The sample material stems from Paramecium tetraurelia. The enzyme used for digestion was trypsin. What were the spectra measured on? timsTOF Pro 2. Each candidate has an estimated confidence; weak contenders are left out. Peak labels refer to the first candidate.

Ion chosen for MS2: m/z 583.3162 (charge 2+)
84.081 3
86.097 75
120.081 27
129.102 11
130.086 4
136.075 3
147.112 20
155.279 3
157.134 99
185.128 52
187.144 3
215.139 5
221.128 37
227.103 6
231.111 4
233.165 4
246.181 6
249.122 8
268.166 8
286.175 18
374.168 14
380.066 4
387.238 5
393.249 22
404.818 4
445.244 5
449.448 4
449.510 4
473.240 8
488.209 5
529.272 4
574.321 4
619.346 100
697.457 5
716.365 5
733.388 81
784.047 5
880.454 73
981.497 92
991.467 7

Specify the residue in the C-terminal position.
K (lysine).

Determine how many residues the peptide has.
Residue count: 10.

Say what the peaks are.
619.35: y(5)
157.13: a(2)
981.50: y(8)
733.39: y(6)
86.10: imm L/I
880.45: y(7)
185.13: b(2)
221.13: int(TF-28)
120.08: imm F
393.25: y(3)
147.11: y(1)
286.18: b(3)
374.17: int(PEF)
129.10: y(1)-18
473.24: int(PEFV)
268.17: b(3)-18
249.12: int(TF)
227.10: int(PE)
246.18: y(2)
215.14: int(LT)
716.37: y(6)-17
130.09: y(1)-17
529.27: b(5)-18
231.11: int(TF-18)
84.08: imm K-17
187.14: int(LT-28)

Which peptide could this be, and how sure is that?
ALTFNPEFVK
Probability: 99%

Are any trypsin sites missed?
No missed cleavages.